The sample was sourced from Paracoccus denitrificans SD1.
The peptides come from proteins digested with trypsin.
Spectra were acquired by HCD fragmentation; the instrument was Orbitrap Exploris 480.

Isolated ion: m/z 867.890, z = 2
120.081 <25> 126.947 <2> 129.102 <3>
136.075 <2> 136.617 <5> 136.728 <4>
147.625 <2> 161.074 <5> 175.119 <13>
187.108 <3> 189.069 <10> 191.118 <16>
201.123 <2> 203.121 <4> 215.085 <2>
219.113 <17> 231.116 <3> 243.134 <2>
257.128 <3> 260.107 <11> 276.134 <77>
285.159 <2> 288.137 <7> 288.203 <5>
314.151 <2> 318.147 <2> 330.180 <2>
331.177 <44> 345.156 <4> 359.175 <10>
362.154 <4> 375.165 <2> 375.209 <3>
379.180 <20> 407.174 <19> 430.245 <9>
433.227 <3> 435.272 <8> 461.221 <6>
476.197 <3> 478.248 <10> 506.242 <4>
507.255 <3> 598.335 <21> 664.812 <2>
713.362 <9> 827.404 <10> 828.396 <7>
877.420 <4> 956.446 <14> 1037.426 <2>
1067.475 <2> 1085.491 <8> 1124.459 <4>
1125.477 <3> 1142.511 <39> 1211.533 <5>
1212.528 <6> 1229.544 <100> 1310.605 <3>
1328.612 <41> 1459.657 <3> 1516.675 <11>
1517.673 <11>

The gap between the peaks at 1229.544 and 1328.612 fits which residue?
The peaks are 99.068 apart, matching valine (V) with residue mass 99.068.

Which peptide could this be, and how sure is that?
1. FAGMVSGEENDYFLR | 0.99

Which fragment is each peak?
120.081 is F immonium; 136.075 is Y immonium; 161.074 is internal-GM-28; 175.119 is y1; 187.108 is internal-VS; 189.069 is internal-GM; 191.118 is a2; 203.121 is internal-MV-28; 219.113 is b2; 231.116 is internal-MV; 260.107 is internal-AGM; 276.134 is b3; 288.137 is internal-GMV; 288.203 is y2; 318.147 is internal-MVS; 359.175 is internal-AGMV; 379.180 is a4; 407.174 is b4; 435.272 is y3; 478.248 is a5; 506.242 is b5; 598.335 is y4; 664.812 is y11^2+; 713.362 is y5; 827.404 is y6; 956.446 is y7; 1067.475 is y8-18; 1085.491 is y8; 1125.477 is y9-17; 1142.511 is y9; 1211.533 is y10-18; 1212.528 is y10-17; 1229.544 is y10; 1310.605 is y11-18; 1328.612 is y11; 1459.657 is y12; 1516.675 is y13; 1517.673 is y13 13C

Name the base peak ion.
Identity of m/z 1229.544: y10 - the last 10 residues (SGEENDYFLR), charge 1+.

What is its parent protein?
Aminopyrimidine aminohydrolase (Pden_3673, A1B896), residues 76 to 90.